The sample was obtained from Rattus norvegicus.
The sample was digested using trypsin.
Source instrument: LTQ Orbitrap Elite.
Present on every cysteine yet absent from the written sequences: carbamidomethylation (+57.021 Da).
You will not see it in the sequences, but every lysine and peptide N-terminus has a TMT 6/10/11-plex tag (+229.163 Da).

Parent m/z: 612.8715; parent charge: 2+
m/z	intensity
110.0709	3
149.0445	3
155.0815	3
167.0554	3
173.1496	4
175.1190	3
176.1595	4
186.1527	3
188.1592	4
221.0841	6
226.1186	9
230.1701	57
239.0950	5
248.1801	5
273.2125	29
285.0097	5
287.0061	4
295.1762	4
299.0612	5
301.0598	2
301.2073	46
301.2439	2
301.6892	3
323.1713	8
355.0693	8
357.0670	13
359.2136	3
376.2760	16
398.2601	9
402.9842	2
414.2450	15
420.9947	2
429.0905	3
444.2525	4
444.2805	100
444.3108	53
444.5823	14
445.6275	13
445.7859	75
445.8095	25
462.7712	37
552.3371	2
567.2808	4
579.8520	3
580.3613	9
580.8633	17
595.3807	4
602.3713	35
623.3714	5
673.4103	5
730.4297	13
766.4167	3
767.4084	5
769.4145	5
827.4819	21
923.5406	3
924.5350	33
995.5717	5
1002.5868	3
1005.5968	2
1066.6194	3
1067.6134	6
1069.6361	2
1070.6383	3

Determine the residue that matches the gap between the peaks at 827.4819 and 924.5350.
The step is 97.0531; proline (P) has residue mass 97.0528 and matches it.

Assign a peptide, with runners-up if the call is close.
APPGAPEK
P(correct): 99%
Competing matches: nothing close

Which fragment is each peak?
ion	m/z
internal PGA	226.1186
tag ion	230.1701
a_1	273.2125
b_1	301.2073
internal PPGA	323.1713
y_1	376.2760
b_2	398.2601
y_6^2+	414.2450
y_7^2+	462.7712
b_4	552.3371
a_5	595.3807
y_3	602.3713
b_5	623.3714
y_4	673.4103
y_5	730.4297
y_6	827.4819
y_7	924.5350

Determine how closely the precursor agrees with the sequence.
The error is +0.4 ppm relative to the theoretical m/z of 612.8713.

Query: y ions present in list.
y1, y3, y4, y5, y6 and y7.